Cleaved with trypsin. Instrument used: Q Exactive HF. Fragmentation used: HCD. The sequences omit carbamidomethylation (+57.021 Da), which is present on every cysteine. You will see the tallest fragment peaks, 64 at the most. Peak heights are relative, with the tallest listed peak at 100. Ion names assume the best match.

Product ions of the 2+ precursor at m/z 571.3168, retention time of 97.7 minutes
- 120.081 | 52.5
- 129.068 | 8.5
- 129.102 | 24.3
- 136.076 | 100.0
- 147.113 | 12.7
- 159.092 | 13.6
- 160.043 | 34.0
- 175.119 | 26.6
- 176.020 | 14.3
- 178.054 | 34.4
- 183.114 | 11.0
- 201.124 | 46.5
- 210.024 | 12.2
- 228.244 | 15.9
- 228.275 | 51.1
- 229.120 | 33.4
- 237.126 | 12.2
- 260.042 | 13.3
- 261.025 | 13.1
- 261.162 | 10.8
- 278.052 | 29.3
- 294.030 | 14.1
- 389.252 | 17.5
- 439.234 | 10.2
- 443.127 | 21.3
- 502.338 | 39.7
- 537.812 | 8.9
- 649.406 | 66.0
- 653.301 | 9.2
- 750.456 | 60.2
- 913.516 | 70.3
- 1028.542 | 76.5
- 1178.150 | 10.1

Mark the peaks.
imm F 120.081, imm Y 136.076, y1 175.119, a2 201.124, b2 229.120, internal-FL 261.162, y3 389.252, y4 502.338, y5 649.406, y6 750.456, y7 913.516, y8 1028.542

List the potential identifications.
IDYTFLLTR
ID confidence: 0.99

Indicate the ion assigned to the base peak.
The peak at m/z 136.076 belongs to imm Y, i.e. the immonium ion of tyrosine.

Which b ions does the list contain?
b2.

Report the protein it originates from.
Acetylcholine receptor subunit alpha-like 1 (LOC112459105, A0A6J1Q9B4, Temnothorax curvispinosus), residues 240 to 248; the same sequence is also encoded elsewhere (other genes: 1).

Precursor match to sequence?
Using the theoretical m/z of 571.3162, one obtains an error of +1.0 ppm.